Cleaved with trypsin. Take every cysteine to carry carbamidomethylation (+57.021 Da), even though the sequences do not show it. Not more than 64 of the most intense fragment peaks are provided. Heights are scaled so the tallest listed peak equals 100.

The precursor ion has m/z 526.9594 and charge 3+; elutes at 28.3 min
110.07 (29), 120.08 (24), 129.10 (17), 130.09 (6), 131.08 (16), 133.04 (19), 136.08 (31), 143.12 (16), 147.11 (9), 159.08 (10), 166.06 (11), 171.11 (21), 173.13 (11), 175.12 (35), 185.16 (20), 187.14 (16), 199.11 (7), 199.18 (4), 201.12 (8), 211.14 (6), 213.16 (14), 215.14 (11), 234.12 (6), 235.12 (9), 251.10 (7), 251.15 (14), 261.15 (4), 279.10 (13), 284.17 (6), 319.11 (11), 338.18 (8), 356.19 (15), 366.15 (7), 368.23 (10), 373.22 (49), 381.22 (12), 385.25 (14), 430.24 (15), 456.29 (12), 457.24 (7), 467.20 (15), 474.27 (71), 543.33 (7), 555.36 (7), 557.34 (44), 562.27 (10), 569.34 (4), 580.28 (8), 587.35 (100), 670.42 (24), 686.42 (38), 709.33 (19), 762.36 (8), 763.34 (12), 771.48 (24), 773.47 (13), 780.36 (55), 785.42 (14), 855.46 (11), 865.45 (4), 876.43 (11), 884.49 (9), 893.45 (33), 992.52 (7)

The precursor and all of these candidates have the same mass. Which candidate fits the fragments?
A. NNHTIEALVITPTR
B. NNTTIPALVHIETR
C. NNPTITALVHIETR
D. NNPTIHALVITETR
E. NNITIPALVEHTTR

Select A (NNHTIEALVITPTR). Series b and y, matched ions: 12 for A, 1 for B, 1 for C, 1 for D and 2 for E.

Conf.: confident, 99%
Fragment ions: 110.07 (imm. H) | 171.11 (int(TP-CO)) | 175.12 (y1) | 185.16 (int(LV-CO)) | 187.14 (int(TI-CO)) | 199.11 (int(TP)) | 213.16 (int(LV)) | 215.14 (int(TI)) | 356.19 (y3-NH3) | 366.15 (b3) | 373.22 (y3) | 457.24 (y4-NH3) | 467.20 (b4) | 474.27 (y4) | 562.27 (b5-H2O) | 569.34 (y5-H2O) | 580.28 (b5) | 587.35 (y5) | 686.42 (y6) | 709.33 (b6) | 762.36 (b7-H2O) | 763.34 (b7-NH3) | 780.36 (b7) | 865.45 (a8) | 893.45 (b8) | 992.52 (b9)